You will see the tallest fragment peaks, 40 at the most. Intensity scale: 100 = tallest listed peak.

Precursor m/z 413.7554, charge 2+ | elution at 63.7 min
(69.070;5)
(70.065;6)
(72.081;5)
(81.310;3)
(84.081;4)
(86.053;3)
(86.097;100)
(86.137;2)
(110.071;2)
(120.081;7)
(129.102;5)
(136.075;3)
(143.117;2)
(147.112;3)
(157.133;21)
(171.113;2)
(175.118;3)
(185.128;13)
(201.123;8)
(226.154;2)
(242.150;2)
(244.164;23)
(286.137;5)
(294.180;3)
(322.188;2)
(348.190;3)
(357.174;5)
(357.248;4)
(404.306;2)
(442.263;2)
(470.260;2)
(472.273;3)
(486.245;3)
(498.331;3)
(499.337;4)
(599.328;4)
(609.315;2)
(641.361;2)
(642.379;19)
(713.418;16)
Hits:
  LAGLDLPK 0.50
  LAGIDIPK 0.50
These differ only by I and L, which have the same mass.
Neutral mass: 825.496 Da
Peak labels (top candidate): 70.065 -> P immonium | 84.081 -> K-17 immonium | 86.097 -> L/I immonium | 129.102 -> y1-18 | 143.117 -> int GL-28 | 147.112 -> y1 | 157.133 -> a2 | 171.113 -> int GL | 185.128 -> b2 | 226.154 -> y2-18 | 242.150 -> b3 | 244.164 -> y2 | 286.137 -> int GLD | 357.174 -> int AGLD | 357.248 -> y3 | 442.263 -> a5 | 470.260 -> b5 | 472.273 -> y4 | 642.379 -> y6 | 713.418 -> y7

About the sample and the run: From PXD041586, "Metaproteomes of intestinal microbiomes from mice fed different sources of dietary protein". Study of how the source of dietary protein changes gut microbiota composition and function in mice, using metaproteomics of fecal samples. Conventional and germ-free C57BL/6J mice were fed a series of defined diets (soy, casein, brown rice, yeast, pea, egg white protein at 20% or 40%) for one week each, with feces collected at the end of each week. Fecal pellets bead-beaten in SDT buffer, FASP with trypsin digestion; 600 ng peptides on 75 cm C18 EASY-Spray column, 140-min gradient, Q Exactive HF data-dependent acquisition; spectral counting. Sample details: strain: C57BL/6J; material: feces; treatment: 20% casein protein diet. The enzyme used for digestion was trypsin. Fragmentation: HCD; instrument: Q Exactive HF.